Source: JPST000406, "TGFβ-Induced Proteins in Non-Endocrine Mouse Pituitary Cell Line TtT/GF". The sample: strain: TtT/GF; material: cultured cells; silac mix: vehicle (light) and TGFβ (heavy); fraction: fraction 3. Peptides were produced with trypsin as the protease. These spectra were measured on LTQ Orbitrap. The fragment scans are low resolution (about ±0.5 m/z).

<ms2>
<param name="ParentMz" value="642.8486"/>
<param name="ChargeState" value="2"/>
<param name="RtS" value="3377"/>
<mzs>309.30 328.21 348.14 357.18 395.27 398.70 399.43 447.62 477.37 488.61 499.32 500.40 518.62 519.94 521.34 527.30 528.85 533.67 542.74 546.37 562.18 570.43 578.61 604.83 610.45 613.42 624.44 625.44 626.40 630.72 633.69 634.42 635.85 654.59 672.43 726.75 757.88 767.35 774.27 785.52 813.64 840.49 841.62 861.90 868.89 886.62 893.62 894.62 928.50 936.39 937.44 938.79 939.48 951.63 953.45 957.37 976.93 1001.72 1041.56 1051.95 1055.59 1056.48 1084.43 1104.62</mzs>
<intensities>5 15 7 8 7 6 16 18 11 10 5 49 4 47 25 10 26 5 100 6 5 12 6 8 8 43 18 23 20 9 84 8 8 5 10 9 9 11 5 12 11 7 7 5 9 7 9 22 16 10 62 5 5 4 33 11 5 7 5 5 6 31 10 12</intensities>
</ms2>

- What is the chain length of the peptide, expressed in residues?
  The peptide is 11 residues long.

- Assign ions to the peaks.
  328.21 [y2], 357.18 [b3], 399.43 [y3], 500.40 [y4], 519.94 [y9-H2O 2+], 528.85 [y9 2+], 613.42 [y5], 633.69 [parent-H2O 2+], 672.43 [b6], 726.75 [y6], 767.35 [b7-H2O], 785.52 [b7], 813.64 [y7], 886.62 [b8], 928.50 [y8], 939.48 [b9-H2O], 957.37 [b9], 1056.48 [y9], 1104.62 [b10]

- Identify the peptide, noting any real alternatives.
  {"VEQDSLLTAFR(+6.02)": "99%"}

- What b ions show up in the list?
  b3, b6, b7, b8, b9 and b10.

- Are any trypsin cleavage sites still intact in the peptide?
  None present.

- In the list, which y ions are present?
  y2, y3, y4, y5, y6, y7, y8 and y9.